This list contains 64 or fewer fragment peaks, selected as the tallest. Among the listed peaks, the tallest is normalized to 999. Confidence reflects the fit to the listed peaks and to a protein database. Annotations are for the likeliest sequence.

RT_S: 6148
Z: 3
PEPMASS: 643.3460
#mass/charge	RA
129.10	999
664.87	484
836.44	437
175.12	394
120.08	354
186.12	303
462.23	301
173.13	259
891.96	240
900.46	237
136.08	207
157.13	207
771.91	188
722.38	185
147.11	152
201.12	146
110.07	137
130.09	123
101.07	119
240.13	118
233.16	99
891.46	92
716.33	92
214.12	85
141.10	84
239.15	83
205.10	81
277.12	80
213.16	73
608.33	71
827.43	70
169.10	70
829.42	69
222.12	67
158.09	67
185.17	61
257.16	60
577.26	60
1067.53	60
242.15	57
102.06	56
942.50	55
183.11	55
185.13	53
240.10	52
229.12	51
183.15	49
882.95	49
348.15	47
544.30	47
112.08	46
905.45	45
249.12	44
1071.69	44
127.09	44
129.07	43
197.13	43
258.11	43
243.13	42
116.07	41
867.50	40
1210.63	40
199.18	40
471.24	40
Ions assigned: 175.12 -> y1 +R; 462.23 -> y4 +SAE; 577.26 -> y5 +D; 544.30 -> y9++; 608.33 -> y10++ +Q; 664.87 -> y11++ +L; 722.38 -> y12++ +D; 771.91 -> y13++ +V; 836.44 -> y14++ +E; 900.46 -> y15++ +Q; 257.16 -> b2 +KQ; 158.09 -> y1-NH3; 716.33 -> y6-NH3; 829.42 -> y7-NH3; 942.50 -> y8-NH3; 827.43 -> y14-H2O++; 891.46 -> y15-H2O++; 891.96 -> y15-NH3++; 239.15 -> b2-H2O; 240.13 -> b2-NH3; 120.08 -> b2-H2O++; 201.12 -> int EV-CO; 229.12 -> int EV; 240.10 -> int QE-H2O; 242.15 -> int LQ; 258.11 -> int QE; 101.07 -> imm(Q); 102.06 -> imm(E)
Peptide call: KQEVDLQQLIRDSAER
ID confidence: 0.99
Other contenders: n/a
Chemical formula: C80H138N26O29
Precursor error: +2.0 ppm
From protein: Gasdermin-E (GSDME, O60443)
Residues: 120-135
Taxon: Homo sapiens
Precursor neutral mass: 1927.016 Da

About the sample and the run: Organism of origin: Homo sapiens. Sample details: material: primary fibroblasts; treatment: interleukin 1-beta; extract: cytoplasmic fraction; method: Q Exactive, data-dependent, label-free. Digestion: trypsin. Fragmentation was done with HCD.